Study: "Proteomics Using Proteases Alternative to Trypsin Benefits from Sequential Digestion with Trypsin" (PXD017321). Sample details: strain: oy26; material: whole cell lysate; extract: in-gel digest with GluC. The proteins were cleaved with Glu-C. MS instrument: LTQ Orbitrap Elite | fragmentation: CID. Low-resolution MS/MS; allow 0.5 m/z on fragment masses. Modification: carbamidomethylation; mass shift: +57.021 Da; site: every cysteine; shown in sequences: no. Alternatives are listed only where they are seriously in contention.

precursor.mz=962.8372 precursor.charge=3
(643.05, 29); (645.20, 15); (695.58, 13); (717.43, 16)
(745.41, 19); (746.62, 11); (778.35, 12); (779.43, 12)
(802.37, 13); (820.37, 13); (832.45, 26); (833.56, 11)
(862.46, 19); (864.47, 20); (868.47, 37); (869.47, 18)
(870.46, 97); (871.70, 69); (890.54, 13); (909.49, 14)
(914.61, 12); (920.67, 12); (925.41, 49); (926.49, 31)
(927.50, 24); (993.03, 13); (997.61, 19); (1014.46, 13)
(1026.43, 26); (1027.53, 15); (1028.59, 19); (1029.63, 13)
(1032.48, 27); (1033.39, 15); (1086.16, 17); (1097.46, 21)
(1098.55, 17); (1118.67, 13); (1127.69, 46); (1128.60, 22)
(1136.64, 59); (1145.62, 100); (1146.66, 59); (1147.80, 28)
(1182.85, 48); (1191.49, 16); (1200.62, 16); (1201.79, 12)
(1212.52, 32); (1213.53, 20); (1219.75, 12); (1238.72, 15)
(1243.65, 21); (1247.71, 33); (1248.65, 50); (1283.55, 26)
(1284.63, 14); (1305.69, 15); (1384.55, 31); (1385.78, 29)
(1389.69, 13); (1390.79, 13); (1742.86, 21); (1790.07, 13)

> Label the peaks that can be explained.
y7: 868.47
y8: 925.41
y9: 1026.43
y10: 1097.46
y11: 1212.52
y12: 1283.55
y13: 1384.55
y23(2+): 1243.65
b7: 717.43
b8: 832.45
b10: 1032.48
b11: 1145.62
b13: 1389.69
b13(2+): 695.58
b15(2+): 802.37
b24(2+): 1247.71
b25(3+): 870.46
y16-H2O(2+): 862.46
b10-H2O: 1014.46
b24-H2O(2+): 1238.72
b8 iso1: 833.56
y7 iso1: 869.47
y8 iso1: 926.49
y9 iso1: 1027.53
b10 iso1: 1033.39
y10 iso1: 1098.55
b11 iso1: 1146.66
y11 iso1: 1213.53
y12 iso1: 1284.63
b13 iso1: 1390.79

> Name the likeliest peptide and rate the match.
{"LSSLSKTDISLPFITADATGPKHINME": "near certain, 99%"}

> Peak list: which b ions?
b7, b8, b10, b11, b13, b15, b24 and b25.